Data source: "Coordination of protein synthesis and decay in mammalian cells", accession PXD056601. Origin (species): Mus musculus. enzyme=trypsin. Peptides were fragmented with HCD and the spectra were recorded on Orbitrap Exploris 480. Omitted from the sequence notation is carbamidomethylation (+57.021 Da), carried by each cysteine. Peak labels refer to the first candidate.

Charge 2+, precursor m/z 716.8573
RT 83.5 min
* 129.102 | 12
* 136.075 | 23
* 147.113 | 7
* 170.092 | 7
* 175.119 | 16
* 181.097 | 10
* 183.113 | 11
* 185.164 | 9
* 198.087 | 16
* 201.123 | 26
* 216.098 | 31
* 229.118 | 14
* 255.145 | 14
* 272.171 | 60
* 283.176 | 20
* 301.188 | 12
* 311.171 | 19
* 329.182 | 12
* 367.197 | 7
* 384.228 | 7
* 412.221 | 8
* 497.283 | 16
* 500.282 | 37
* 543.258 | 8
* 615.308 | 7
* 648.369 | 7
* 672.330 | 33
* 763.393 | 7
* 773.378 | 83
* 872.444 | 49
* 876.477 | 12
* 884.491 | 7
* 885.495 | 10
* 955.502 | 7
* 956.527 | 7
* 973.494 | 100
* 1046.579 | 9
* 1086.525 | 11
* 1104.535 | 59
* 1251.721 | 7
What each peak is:
y1	175.119
y2	272.171
y4	500.282
y5	615.308
y6	672.330
y7	773.378
y8	872.444
y9	973.494
y10	1104.535
b3	216.098
b4	329.182
y2-NH3	255.145
y10-H2O	1086.525
b3-H2O	198.087
b4-H2O	311.171
b6-H2O	543.258
a4	301.188
TV-H2O internal	183.113
TV internal	201.123
VE internal	229.118
First choice: GGTLMTVTGDVEPR
ID confidence: almost certain, 99%
Modifications: none | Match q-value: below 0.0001 | From protein: Cleavage stimulation factor subunit 2 (Cstf2, Q8BIQ5) | Order not shown by the fragments: G1-T3, V11-E12